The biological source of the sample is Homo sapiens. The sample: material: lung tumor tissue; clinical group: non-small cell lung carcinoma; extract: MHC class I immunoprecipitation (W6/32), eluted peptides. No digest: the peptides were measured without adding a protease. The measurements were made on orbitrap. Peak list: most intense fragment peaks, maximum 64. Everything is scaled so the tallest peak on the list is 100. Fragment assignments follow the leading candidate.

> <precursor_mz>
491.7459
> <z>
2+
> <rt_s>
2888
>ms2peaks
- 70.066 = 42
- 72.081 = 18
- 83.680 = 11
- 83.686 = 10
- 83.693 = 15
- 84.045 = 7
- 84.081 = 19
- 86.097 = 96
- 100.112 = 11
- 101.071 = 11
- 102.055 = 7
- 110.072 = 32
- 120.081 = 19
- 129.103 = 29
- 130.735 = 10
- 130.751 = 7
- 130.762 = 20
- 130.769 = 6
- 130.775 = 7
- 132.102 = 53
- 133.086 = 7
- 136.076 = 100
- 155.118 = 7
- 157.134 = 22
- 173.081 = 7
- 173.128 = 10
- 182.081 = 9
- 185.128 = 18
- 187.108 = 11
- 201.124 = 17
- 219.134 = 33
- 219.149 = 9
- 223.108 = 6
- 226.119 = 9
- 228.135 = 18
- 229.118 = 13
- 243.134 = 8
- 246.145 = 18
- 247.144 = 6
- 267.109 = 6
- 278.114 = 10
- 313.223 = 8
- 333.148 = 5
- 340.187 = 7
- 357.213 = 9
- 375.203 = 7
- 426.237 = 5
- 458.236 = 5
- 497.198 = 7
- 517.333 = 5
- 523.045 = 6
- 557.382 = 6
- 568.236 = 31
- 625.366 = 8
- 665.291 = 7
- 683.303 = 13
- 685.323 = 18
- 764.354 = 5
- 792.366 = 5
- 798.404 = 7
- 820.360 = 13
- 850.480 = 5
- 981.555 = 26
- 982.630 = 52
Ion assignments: 132.10: y1 +L; 219.13: y2 +S; 497.20: b4; 568.24: b5 +A; 665.29: b6 +P; 333.15: b6(2+); 764.35: b7 +V; 201.12: y2-H2O; 70.07: imm P; 72.08: imm V; 84.05: imm E-H2O; 86.10: imm L/I; 102.06: imm E; 110.07: imm H
Best candidate: TEHEAPVSL (confidence 0.99)
Chemical formula: C42H67N11O16; Precursor mass error: +0.5 ppm; Share of listed intensity explained: 35%; Bonds covered: 5 of 8; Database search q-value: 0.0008; From protein: Transmembrane protein 102 (TMEM102, Q8N9M5); Species: Homo sapiens; Measured neutral mass: 981.477 Da; Residues whose order the peaks leave open: T1-E4